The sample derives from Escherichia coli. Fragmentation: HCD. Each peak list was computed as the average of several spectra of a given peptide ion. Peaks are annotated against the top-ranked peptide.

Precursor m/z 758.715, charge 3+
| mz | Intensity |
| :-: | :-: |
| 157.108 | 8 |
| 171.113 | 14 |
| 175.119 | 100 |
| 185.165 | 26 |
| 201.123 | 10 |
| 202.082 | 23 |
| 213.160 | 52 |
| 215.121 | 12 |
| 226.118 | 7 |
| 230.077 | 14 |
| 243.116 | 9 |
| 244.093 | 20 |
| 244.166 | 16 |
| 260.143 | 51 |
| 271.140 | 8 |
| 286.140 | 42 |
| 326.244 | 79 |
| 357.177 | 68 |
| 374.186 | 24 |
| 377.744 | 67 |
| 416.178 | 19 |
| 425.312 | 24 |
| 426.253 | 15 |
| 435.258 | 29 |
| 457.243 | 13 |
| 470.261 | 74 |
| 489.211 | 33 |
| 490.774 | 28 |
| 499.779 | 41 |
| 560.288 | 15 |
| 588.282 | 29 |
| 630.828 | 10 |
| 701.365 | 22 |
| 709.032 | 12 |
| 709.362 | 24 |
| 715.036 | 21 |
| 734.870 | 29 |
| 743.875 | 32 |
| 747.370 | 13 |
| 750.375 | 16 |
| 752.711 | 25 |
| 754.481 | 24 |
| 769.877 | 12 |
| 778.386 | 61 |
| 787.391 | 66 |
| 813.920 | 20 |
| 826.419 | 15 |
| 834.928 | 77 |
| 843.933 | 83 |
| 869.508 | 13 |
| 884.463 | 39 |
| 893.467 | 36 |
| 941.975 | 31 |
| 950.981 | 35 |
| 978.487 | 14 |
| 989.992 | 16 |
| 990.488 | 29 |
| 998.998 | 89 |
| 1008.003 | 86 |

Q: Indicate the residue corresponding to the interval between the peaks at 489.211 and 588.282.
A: A residue mass of 99.068, that of valine (V), matches the observed gap of 99.071.

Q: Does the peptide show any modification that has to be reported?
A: Yes, it is modified: deamidation on N13.

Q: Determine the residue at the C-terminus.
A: Residue: arginine (R).

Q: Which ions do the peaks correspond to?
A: 157.108 -> y1-H2O | 175.119 -> y1 | 185.165 -> int VI-CO | 201.123 -> int IS | 202.082 -> int ND-CO | 213.160 -> int VI | 230.077 -> int ND | 243.116 -> b2-NH3 | 260.143 -> b2 | 374.186 -> b3 | 377.744 -> y6(2+) | 435.258 -> y7(2+) | 457.243 -> int KNDV | 489.211 -> b4 | 490.774 -> y8-H2O(2+) | 499.779 -> y8(2+) | 560.288 -> a5 | 588.282 -> b5 | 630.828 -> y10(2+) | 701.365 -> b6 | 715.036 -> y18(3+) | 734.870 -> y12-H2O(2+) | 743.875 -> y12(2+) | 752.711 -> p-H2O(3+) | 754.481 -> y6 | 778.386 -> y13-H2O(2+) | 787.391 -> y13(2+) | 834.928 -> y14-H2O(2+) | 843.933 -> y14(2+) | 869.508 -> y7 | 884.463 -> y15-H2O(2+) | 893.467 -> y15(2+) | 941.975 -> y16-H2O(2+) | 950.981 -> y16(2+) | 998.998 -> y17-H2O(2+) | 1008.003 -> y17(2+)

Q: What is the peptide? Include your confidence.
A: MKNDVISPEFDEN(deam)GRPLRR, almost certain, 99%